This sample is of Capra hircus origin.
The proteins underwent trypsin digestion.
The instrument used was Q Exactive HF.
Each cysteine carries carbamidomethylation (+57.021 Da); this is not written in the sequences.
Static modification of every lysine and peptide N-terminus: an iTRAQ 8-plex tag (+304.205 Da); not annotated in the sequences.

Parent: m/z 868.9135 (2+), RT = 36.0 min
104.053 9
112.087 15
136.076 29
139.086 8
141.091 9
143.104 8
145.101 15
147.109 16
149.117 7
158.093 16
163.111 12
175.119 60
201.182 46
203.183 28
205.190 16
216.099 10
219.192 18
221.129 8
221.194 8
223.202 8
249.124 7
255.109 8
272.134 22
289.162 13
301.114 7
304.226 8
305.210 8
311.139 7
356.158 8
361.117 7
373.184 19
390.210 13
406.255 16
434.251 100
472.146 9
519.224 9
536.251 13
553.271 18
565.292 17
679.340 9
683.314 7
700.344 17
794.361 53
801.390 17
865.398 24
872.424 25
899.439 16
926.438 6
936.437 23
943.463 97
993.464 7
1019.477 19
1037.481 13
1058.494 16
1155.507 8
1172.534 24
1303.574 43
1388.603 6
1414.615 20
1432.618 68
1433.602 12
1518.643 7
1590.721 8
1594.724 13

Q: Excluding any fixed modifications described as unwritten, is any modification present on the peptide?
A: Negative.

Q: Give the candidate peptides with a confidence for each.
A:
  EMNDAATFYTNR (confidence 99%)

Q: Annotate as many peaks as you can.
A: 175.119 -> y1, 289.162 -> y2, 390.210 -> y3, 553.271 -> y4, 700.344 -> y5, 801.390 -> y6, 872.424 -> y7, 943.463 -> y8, 1058.494 -> y9, 1172.534 -> y10, 1303.574 -> y11, 434.251 -> b1, 565.292 -> b2, 679.340 -> b3, 794.361 -> b4, 865.398 -> b5, 936.437 -> b6, 1037.481 -> b7, 158.093 -> y1-NH3, 272.134 -> y2-NH3, 373.184 -> y3-NH3, 536.251 -> y4-NH3, 683.314 -> y5-NH3, 926.438 -> y8-NH3, 1155.507 -> y10-NH3, 1019.477 -> b7-H2O, 406.255 -> a1, 216.099 -> int. TN, 221.129 -> int. TF-CO, 249.124 -> int. TF, 301.114 -> int. NDA, 311.139 -> int. FY, 361.117 -> int. MND, 104.053 -> imm(M), 112.087 -> imm(R-NH3), 136.076 -> imm(Y), 305.210 -> cleaved tag

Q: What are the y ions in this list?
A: y1, y2, y3, y4, y5, y6, y7, y8, y9, y10 and y11.

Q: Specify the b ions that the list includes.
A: b1, b2, b3, b4, b5, b6 and b7.

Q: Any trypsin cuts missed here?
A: Missed cleavages: none.

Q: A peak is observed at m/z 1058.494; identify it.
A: The peak at m/z 1058.494 is the ion y9, which here means the last 9 residues (DAATFYTNR), charge 1+.